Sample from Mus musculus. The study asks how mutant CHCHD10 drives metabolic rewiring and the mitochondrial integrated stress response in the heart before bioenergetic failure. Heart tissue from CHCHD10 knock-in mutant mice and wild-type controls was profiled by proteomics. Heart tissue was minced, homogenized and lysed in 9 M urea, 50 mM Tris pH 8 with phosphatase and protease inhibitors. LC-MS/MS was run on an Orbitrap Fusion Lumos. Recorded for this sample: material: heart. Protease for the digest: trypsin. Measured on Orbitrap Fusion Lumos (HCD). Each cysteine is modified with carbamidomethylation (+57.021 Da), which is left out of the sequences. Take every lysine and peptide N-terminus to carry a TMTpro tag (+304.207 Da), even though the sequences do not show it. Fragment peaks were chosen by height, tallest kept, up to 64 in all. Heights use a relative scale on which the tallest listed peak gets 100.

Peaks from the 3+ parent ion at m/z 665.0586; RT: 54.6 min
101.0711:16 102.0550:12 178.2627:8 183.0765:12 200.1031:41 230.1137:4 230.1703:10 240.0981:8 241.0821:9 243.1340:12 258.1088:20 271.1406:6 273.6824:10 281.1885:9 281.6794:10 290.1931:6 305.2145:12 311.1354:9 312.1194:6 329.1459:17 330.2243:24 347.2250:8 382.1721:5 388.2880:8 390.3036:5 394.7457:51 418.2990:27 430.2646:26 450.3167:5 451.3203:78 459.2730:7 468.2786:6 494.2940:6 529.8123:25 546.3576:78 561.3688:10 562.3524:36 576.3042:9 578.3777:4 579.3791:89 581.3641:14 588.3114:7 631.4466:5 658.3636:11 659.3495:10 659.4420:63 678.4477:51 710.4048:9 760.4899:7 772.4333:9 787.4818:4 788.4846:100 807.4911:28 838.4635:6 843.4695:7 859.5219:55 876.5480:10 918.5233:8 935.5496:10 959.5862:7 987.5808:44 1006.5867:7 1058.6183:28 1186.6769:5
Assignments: {"y1": 451.3203, "y2": 579.3791, "y2²⁺": 290.1931, "y3": 678.4477, "y4": 807.4911, "y5": 935.5496, "y5²⁺": 468.2786, "y6": 1006.5867, "b1": 418.2990, "b2": 546.3576, "b3": 659.4420, "b4": 788.4846, "b5": 859.5219, "b6": 987.5808, "b7": 1058.6183, "b8": 1186.6769, "y2-H2O": 561.3688, "y2-NH3": 562.3524, "y2-NH3²⁺": 281.6794, "y5-NH3": 918.5233, "y5-H2O²⁺": 459.2730, "y9-NH3²⁺": 659.3495, "a1": 390.3036, "a3": 631.4466, "a4": 760.4899, "a6": 959.5862, "internal AQ": 200.1031, "internal QE-CO": 230.1137, "internal QE-H2O": 240.0981, "internal LE": 243.1340, "internal QE": 258.1088, "internal AQA": 271.1406, "internal EAQ-H2O": 311.1354, "internal EAQ": 329.1459, "immonium Q": 101.0711, "immonium E": 102.0550, "tag ion": 305.2145}
Ranked matches: {"LQLEAQAQEVQK": "near certain, 99%"}
PTMs: only the fixed ones
Matched intensity: 75%
Source protein: Small ribosomal subunit protein mS26 (Mrps26, Q80ZS3)
Residues: 124-135
Taxon: Mus musculus
Neutral mass: 1992.154 Da
Order not shown by the fragments: none